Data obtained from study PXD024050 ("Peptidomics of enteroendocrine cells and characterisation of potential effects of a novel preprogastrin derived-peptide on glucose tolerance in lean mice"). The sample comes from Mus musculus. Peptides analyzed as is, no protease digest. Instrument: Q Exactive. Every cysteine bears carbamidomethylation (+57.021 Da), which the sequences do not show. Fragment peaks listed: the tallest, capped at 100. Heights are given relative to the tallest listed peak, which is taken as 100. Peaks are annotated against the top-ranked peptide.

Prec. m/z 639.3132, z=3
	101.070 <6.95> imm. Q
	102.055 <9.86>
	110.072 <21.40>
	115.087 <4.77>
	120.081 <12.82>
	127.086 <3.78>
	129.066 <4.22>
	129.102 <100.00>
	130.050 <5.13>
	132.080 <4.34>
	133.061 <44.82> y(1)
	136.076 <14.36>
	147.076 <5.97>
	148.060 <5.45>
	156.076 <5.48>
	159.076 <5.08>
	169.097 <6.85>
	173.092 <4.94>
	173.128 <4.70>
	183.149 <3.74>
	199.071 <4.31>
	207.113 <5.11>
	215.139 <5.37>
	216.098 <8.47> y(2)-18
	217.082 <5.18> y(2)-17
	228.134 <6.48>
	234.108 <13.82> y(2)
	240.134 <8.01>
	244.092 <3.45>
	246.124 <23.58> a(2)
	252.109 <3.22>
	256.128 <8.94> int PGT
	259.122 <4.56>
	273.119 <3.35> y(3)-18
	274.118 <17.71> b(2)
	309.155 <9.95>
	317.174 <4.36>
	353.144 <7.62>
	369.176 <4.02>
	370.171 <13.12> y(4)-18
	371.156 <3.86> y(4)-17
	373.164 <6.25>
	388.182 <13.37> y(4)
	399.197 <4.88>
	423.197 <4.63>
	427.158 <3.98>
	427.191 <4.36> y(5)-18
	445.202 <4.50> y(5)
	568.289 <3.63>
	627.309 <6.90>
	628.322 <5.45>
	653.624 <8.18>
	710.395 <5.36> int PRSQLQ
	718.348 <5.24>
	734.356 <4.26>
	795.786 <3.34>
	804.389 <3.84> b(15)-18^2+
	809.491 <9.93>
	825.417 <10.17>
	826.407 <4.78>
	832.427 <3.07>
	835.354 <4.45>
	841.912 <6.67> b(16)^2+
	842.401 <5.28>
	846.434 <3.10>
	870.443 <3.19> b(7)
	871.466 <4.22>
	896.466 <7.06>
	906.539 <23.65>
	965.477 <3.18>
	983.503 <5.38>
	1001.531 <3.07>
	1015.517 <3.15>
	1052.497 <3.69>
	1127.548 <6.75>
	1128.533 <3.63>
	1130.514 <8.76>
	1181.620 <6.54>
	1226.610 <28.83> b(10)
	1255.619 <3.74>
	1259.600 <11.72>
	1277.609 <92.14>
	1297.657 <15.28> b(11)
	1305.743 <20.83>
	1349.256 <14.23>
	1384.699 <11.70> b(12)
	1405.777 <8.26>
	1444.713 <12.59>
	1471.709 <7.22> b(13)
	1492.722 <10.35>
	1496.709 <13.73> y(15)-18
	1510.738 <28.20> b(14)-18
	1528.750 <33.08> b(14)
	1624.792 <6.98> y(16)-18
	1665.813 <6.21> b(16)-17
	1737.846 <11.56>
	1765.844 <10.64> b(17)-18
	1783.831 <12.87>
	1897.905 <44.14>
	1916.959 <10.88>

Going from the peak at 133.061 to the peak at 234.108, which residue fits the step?
The gap comes to 101.047. The residue that fits is threonine (T), residue mass 101.048.

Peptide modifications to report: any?
No modifications to list.

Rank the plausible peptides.
SWKPRSQLQDASSGPGTN, probability 99%

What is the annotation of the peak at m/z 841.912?
The signal at m/z 841.912 corresponds to b(16)^2+, namely the first 16 residues (SWKPRSQLQDASSGPG), charge 2+.